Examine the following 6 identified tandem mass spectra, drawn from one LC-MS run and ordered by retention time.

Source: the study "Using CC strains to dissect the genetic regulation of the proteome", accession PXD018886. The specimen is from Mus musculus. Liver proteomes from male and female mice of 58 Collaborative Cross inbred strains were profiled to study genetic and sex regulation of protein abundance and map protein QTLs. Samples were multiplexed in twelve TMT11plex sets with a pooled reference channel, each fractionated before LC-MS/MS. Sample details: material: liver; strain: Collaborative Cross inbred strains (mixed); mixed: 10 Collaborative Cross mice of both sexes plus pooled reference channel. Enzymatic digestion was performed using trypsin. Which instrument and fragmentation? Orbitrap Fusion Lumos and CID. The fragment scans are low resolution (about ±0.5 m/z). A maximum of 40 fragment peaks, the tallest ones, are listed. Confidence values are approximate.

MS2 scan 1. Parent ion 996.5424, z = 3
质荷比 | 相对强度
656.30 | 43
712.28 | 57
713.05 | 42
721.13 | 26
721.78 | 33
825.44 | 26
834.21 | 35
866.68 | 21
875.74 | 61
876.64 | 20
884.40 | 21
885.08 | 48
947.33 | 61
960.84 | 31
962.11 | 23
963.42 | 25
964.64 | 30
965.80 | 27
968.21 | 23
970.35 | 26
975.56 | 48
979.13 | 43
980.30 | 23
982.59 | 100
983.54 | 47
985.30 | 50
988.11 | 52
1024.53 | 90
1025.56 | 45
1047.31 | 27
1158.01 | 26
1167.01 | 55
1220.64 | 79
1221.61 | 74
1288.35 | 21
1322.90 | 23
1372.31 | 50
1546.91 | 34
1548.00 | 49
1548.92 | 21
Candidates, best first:
1) (tmt)-AIPTVNHSGTFSPQTPVPATVPVVDAR [0.90]
Modifications: a TMT 6/10/11-plex tag on the N-terminus
Peak labels: 656.30 y6 | 721.78 y21^3 or b12^2 | 825.44 b6 | 834.21 b14^2 | 884.40 b15^2 | 970.35 y19^2 | 982.59 b17^2 | 1024.53 y10 | 1025.56 y10 M+1 | 1158.01 b21-H2O^2 or b21-NH3^2 | 1167.01 b21^2 | 1220.64 y12 | 1221.61 y12 M+1 | 1546.91 y15

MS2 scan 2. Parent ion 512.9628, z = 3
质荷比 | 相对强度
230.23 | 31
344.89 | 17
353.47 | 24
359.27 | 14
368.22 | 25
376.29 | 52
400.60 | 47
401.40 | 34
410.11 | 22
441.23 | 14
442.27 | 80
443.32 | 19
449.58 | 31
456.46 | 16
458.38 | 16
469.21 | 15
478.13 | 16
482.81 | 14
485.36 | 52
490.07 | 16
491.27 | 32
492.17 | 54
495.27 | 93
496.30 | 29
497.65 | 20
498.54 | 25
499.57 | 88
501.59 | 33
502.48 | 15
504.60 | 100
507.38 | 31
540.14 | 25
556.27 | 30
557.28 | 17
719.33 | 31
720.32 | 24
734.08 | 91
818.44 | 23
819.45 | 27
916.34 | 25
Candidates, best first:
1) (tmt)-FQVTLYNPLGR [0.90]
Modifications: a TMT 6/10/11-plex tag on the N-terminus
Peak labels: 410.11 b5^2 | 442.27 y4 | 443.32 y4 M+1 | 458.38 y8-H2O^2 | 491.27 b6^2 | 556.27 y5 | 719.33 y6 | 818.44 b5

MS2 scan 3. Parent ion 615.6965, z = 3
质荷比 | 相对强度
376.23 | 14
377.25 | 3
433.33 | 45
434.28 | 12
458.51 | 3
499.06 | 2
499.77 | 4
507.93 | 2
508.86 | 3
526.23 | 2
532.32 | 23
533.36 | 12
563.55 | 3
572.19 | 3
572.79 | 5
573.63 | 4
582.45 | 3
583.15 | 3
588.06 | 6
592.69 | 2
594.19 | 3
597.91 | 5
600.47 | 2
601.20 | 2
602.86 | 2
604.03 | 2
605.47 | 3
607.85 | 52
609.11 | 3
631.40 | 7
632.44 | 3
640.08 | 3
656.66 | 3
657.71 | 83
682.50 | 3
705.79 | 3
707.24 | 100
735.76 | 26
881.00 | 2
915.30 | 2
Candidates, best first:
1) (tmt)-DVIEEVTQAVVGK(tmt) [0.90]
Modifications: a TMT 6/10/11-plex tag on the N-terminus and a TMT 6/10/11-plex tag on K13
Peak labels: 376.23 y1 | 377.25 y1 M+1 | 433.33 y2 | 434.28 y2 M+1 | 532.32 y3 | 607.85 b9^2 | 631.40 y4 | 632.44 y4 M+1 | 657.71 b10^2 | 707.24 b11^2 | 735.76 b12^2

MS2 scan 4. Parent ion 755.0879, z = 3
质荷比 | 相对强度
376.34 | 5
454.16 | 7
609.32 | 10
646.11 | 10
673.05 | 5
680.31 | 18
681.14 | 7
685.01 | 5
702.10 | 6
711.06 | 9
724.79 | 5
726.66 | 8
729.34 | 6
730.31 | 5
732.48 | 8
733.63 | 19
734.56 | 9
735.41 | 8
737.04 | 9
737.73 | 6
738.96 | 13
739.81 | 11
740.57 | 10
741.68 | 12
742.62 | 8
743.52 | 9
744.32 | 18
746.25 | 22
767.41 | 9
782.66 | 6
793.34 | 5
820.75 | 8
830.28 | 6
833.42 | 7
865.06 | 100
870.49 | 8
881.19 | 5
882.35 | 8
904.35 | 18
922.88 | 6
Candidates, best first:
1) (tmt)-IM(ox)DWLPQIDLLAHPSIR [0.90]
Modifications: a TMT 6/10/11-plex tag on the N-terminus and oxidation on M2
Peak labels: 609.32 y5 | 680.31 y6 | 681.14 y6 M+1 | 737.04 y13^2 | 793.34 y7 | 904.35 b5

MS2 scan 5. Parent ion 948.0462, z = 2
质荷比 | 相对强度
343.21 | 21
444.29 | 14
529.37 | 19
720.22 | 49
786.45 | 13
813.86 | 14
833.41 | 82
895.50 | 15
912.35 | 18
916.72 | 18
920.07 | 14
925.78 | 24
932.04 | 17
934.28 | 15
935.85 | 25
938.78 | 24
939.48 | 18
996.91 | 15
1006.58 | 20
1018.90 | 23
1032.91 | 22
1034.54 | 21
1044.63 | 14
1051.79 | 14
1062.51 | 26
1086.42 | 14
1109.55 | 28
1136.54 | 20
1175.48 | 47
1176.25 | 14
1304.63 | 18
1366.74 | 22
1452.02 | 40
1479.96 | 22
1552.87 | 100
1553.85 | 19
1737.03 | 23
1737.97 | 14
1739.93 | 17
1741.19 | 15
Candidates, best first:
1) (tmt)-ITFELIYQELLQR [0.99]
Modifications: a TMT 6/10/11-plex tag on the N-terminus
Peak labels: 343.21 b1 | 444.29 b2 | 529.37 y4 | 720.22 b4 | 786.45 y6 | 833.41 b5 | 938.78 p-H2O^2 | 1044.63 y8-H2O | 1062.51 y8 | 1109.55 b7 | 1175.48 y9 | 1304.63 y10 | 1366.74 b9 | 1452.02 y11 | 1479.96 b10 | 1552.87 y12 | 1553.85 y12 M+1

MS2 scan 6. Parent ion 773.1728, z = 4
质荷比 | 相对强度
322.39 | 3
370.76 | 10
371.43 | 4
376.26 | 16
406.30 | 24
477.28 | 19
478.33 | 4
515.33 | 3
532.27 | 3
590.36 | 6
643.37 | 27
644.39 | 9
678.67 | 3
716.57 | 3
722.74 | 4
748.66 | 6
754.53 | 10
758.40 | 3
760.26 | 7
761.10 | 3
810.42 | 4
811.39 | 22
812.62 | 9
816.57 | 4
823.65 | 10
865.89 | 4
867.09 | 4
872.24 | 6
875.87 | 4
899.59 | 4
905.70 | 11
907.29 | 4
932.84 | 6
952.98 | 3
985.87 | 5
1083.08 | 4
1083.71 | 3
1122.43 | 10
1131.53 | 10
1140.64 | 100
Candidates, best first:
1) (tmt)-LTAQPAPSPEDLTLSMSTIMWLTK(tmt) [0.90]
Modifications: a TMT 6/10/11-plex tag on the N-terminus and a TMT 6/10/11-plex tag on K24
Peak labels: 370.76 b5^2 | 376.26 y1 | 406.30 b6^2 | 477.28 y2 | 478.33 y2 M+1 | 515.33 b3 | 590.36 y3 | 643.37 b4 | 644.39 b4 M+1 | 758.40 y4-H2O | 811.39 b6 | 823.65 b14-H2O^2 | 867.09 b15-H2O^2 | 875.87 b15^2 | 1131.53 y18-NH3^2 or y18-H2O^2